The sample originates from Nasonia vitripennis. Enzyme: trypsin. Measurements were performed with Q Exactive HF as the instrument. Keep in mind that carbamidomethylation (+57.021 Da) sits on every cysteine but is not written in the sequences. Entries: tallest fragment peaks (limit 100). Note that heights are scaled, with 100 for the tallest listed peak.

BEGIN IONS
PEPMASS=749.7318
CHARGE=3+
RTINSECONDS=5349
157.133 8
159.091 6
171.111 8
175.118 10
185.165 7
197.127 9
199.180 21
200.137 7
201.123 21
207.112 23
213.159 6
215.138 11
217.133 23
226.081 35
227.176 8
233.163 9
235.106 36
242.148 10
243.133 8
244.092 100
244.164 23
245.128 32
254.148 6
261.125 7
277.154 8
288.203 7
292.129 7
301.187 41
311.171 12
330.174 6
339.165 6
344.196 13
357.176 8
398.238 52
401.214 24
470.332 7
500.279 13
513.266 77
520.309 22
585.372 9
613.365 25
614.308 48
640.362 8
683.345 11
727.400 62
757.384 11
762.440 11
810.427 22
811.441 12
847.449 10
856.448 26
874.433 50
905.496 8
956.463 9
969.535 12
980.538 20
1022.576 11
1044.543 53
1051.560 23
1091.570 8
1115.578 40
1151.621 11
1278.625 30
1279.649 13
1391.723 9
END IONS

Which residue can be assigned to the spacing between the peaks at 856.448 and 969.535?
Observed difference: 113.087. Matching residue: leucine or isoleucine (L/I). Residue mass: 113.084.

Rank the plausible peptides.
ENIPFVGVLYAGLM[Oxidation]ITPDGPK
Estimated confidence: 99%

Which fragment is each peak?
y2 at 244.164, y3 at 301.187, y5 at 513.266, y6 at 614.308, y7 at 727.400, y8 at 874.433, y10 at 1044.543, y11 at 1115.578, y12 at 1278.625, y13 at 1391.723, b2 at 244.092, b3 at 357.176, b7 at 757.384, b8 at 856.448, b9 at 969.535, y10-CH4SO at 980.538, b2-H2O at 226.081, b3-H2O at 339.165, b6-NH3 at 683.345, int(GL) at 171.111, int(VL-CO) at 185.165, int(IT-H2O) at 197.127, int(YA-CO) at 207.112, int(VL) at 213.159, int(IT) at 215.138, int(PF-CO) at 217.133, int(YA) at 235.106, int(AGL) at 242.148, int(PF) at 245.128, int(LM[Oxidation]) at 261.125, int(LY) at 277.154, int(YAG) at 292.129, int(PFV) at 344.196, int(PFVG) at 401.214, int(PFVGVL) at 613.365

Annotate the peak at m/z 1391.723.
m/z 1391.723 represents y13, namely the last 13 residues (LYAGLMITPDGPK), charge 1+.

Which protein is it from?
Trifunctional purine biosynthetic protein adenosine-3 (A0A7M7G3M4), residues 267 to 287.

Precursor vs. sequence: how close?
From the calculated m/z, 749.7292, an error of +3.5 ppm follows.

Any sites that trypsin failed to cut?
There are none.